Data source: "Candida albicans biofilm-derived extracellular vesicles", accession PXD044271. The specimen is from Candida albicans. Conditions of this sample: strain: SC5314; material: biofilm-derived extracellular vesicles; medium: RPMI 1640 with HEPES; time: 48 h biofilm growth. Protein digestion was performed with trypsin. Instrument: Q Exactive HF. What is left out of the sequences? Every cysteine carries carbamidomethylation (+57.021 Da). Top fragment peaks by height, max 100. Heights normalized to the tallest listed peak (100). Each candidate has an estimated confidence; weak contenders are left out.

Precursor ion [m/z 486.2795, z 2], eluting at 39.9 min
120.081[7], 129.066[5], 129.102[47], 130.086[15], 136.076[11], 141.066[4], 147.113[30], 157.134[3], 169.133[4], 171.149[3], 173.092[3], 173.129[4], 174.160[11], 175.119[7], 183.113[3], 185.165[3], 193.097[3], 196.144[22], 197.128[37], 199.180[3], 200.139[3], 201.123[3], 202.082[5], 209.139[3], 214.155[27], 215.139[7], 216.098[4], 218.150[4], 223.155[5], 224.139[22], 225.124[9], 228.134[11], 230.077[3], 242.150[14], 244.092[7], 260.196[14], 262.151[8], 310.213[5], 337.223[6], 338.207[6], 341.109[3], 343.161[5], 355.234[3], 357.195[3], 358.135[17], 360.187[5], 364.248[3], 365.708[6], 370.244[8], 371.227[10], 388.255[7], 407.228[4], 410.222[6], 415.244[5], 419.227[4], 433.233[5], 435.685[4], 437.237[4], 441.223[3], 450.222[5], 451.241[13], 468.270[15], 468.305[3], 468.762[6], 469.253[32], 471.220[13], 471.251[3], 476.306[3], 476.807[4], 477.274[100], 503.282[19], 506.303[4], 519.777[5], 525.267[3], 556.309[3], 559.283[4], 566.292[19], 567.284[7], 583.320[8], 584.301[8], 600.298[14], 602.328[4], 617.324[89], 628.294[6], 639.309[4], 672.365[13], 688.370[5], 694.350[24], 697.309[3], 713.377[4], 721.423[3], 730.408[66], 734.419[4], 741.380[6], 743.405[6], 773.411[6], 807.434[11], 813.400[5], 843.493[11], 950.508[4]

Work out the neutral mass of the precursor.
970.544 Da. Working: subtract the proton mass 1.00728 from the m/z, then multiply by 2.

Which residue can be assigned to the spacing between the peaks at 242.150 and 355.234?
Peak-to-peak difference 113.084; matches leucine or isoleucine (L/I), residue mass 113.084.

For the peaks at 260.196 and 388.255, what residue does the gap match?
The distance between the peaks is 128.059, which fits the residue mass of glutamine (Q), 128.059.

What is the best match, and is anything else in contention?
QLINDQIK, high, 99%

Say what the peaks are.
y(1) +K	147.113
y(2) +I	260.196
y(3) +Q	388.255
y(4) +D	503.282
y(5) +N	617.324
y(6) +I	730.408
y(6)(2+)	365.708
y(7) +L	843.493
b(2) +QL	242.150
b(3) +I	355.234
b(5) +ND	584.301
y(1)-18	129.102
y(1)-17	130.086
y(3)-18	370.244
y(3)-17	371.227
y(5)-17	600.298
y(6)-17	713.377
y(6)-17(2+)	357.195
b(2)-18	224.139
b(2)-17	225.124
b(3)-18	337.223
b(3)-17	338.207
b(5)-18	566.292
b(6)-18	694.350
b(7)-18	807.434
a(2)	214.155
a(5)	556.309
precursor-18(2+)	477.274
internal IN-28	200.139
internal ND-28	202.082
internal DQ-28	216.098
internal IN	228.134
internal ND	230.077
internal DQ	244.092
internal IND	343.161
internal NDQ	358.135
internal INDQ	471.220

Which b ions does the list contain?
b2, b3 and b5.

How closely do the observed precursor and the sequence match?
Error -0.3 ppm vs. calculated m/z 486.2796.

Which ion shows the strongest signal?
m/z: 477.274 | Ion: precursor-18(2+) | Description: the whole peptide after loss of water

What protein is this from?
Bfr1p (BFR1, Q5AMT7), residues 88 to 95.